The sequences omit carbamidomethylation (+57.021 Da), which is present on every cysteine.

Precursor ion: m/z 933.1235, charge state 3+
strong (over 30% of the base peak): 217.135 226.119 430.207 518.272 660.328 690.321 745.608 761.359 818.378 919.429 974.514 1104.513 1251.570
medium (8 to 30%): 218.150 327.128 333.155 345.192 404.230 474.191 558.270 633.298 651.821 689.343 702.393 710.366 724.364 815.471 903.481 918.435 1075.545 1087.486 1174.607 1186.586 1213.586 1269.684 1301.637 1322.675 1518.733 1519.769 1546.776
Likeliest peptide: AGPFGQLFRPDNFVFGQTGAGN[Deamidated]NWAK [0.90]; or AGPFGQLFRPDNFVFGQTGAGNN[Deamidated]WAK [0.05]
These differ only in where the modification sits.
Formula: C129H181N35O36
Intensity explained: 62%
Bond coverage: 15 of 25
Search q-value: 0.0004
Organism: Toxoplasma gondii
Measured neutral mass: 2796.349 Da
Residues the ladder does not order: A1-P3, F4-G5, L7-R9, P10-F13, G16-Q17, A25-K26
Ion assignments for the leading candidate:
218.150	y2
226.119	b3
327.128	internal-PDN
333.155	internal-FGQ
404.230	y3
430.207	b5
518.272	y4
558.270	b6
633.298	y5
690.321	y6
724.364	b13^2
761.359	y7
818.378	y8
919.429	y9
974.514	b9
1087.486	y11-NH3
1104.513	y11
1251.570	y12
1546.776	b14

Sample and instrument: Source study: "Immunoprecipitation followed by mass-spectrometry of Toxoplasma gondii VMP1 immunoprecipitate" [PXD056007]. Sample from Toxoplasma gondii RH. Recorded for this sample: strain: RH TIR1; material: tachyzoites grown in human foreskin fibroblasts; genotype: parental (RHTIR1); treatment: no auxin (IAA); time: 48 h post-infection; extract: anti-HA immunoprecipitate. Peptides were generated by digestion with trypsin. Fragment spectra were generated by HCD and measured on Q Exactive HF.